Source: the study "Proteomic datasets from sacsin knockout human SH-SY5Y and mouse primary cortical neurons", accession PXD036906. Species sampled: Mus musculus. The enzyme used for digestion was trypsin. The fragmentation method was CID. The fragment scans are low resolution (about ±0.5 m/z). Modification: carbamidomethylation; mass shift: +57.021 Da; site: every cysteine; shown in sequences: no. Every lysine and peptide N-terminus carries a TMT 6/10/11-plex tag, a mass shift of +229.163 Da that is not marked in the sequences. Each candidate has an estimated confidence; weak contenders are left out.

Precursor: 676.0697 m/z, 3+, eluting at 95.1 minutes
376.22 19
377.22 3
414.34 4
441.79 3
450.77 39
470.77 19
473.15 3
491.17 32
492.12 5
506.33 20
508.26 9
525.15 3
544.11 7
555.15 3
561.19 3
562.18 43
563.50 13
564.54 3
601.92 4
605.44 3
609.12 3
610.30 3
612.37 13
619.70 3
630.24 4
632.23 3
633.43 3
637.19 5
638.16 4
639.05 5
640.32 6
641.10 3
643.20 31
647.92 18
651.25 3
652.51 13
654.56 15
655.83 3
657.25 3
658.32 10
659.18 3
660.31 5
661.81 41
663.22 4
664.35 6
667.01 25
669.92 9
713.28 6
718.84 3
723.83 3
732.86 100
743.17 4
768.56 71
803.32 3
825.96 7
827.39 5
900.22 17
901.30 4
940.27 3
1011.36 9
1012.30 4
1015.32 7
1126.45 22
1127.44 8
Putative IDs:
1. LLSAVNLADPAGLADK (near certain, 99%)
Modified residues: only the fixed ones
Elemental formula: C85[13C]8H158N20[15N]2O27
Calculated mass: 2025.1876 Da
Mass error: -0.2 ppm
Matched intensity: 68%
Cleavages seen: 10 of 15
Protein match: Autophagy-related protein 2 homolog A (Atg2a, Q6P4T0)
Position in protein: 300-315
Annotation: y1 at 376.22; y1 M+1 at 377.22; y7(2+) at 450.77; b7(2+) at 470.77; y2-18 at 473.15; y2 at 491.17; y2 M+1 at 492.12; b8(2+) at 506.33; y8(2+) at 508.26; b3-18 at 525.15; y3 at 562.18; b9(2+) at 563.50; b10(2+) at 612.37; b11(2+) at 647.92; y4-17 at 658.32; y4-17 M+1 at 659.18; precursor-18(3+) at 669.92; b5 at 713.28; b13(2+) at 732.86; b14(2+) at 768.56; y6 at 803.32; b6 at 827.39; y7 at 900.22; y7 M+1 at 901.30; b8 at 1011.36; b8 M+1 at 1012.30; y8 at 1015.32; b9 at 1126.45; b9 M+1 at 1127.44